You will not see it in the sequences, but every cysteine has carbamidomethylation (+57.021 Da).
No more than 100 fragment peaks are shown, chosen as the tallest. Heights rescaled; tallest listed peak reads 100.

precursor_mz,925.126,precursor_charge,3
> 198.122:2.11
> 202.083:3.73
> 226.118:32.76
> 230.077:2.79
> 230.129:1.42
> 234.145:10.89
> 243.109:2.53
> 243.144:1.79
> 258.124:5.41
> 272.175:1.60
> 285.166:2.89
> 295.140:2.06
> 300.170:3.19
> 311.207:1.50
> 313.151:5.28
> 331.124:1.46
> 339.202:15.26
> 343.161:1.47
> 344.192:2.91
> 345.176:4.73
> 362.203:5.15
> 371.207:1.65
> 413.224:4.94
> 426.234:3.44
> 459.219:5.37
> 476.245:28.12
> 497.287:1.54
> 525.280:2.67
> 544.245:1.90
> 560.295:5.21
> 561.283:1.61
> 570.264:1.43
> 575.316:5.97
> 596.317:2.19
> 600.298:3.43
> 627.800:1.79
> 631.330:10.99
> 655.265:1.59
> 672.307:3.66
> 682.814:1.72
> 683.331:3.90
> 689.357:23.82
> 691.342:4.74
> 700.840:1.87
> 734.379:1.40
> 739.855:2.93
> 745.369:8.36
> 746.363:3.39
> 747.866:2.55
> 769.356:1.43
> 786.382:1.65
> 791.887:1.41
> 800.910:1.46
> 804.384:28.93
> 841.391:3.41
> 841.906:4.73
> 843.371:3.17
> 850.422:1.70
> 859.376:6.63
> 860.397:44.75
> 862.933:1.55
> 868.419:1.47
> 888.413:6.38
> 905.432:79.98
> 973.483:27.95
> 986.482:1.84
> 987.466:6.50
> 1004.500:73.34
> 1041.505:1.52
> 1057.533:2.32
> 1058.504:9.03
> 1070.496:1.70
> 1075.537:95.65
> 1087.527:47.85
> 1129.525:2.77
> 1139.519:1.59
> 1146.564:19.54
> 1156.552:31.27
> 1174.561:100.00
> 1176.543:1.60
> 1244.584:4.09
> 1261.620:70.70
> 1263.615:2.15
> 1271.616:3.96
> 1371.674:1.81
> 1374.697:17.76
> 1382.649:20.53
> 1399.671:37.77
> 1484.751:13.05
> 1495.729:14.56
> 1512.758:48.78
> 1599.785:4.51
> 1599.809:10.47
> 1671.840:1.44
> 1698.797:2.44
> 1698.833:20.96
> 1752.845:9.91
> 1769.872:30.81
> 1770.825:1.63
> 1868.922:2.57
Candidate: RQQFANDLNSPQLWAVTDNVNQSK
Reliability: very strong
Formula: C119H185N37O40 | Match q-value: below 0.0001 | Observed mass: 2772.356 Da | Residues whose order the peaks leave open: R1-Q2, S23-K24
Identified fragments: [(234.145, "y2"), (362.203, "y3"), (476.245, "y4"), (575.316, "y5"), (689.357, "y6"), (804.384, "y7"), (905.432, "y8"), (1004.500, "y9"), (1075.537, "y10"), (1261.620, "y11"), (1374.697, "y12"), (1599.809, "y14"), (285.166, "b2"), (413.224, "b3"), (560.295, "b4"), (631.330, "b5"), (745.369, "b6"), (860.397, "b7"), (973.483, "b8"), (1087.527, "b9"), (1174.561, "b10"), (1271.616, "b11"), (1399.671, "b12"), (1512.758, "b13"), (1698.833, "b14"), (1769.872, "b15"), (1868.922, "b16"), (344.192, "y3-H2O"), (459.219, "y4-NH3"), (888.413, "y8-NH3"), (986.482, "y9-H2O"), (987.466, "y9-NH3"), (1057.533, "y10-H2O"), (1058.504, "y10-NH3"), (1244.584, "y11-NH3"), (1484.751, "y13-H2O"), (843.371, "b7-NH3"), (1070.496, "b9-NH3"), (1156.552, "b10-H2O"), (627.800, "b11-NH3²⁺"), (1382.649, "b12-NH3"), (1495.729, "b13-NH3"), (1752.845, "b15-NH3"), (1146.564, "a10"), (1371.674, "a12"), (198.122, "internal PQ-CO"), (202.083, "internal NS"), (226.118, "internal PQ"), (230.077, "internal ND"), (230.129, "internal WA-CO"), (243.109, "internal NQ"), (258.124, "internal WA"), (272.175, "internal LW-CO"), (295.140, "internal SPQ-H2O"), (300.170, "internal LW"), (313.151, "internal SPQ"), (331.124, "internal TDN"), (339.202, "internal PQL"), (343.161, "internal NDL"), (371.207, "internal LWA"), (426.234, "internal SPQL"), (525.280, "internal PQLW"), (596.317, "internal PQLWA")]

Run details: The sample under study is from Sordaria macrospora. Recorded for this sample: strain: R19027 (wild type); genotype: wild type; genome: PRJNA391581; material: mycelium; time: 7 days; medium: BMM liquid medium; method: trypsin digestion, pH 8. Enzyme: trypsin.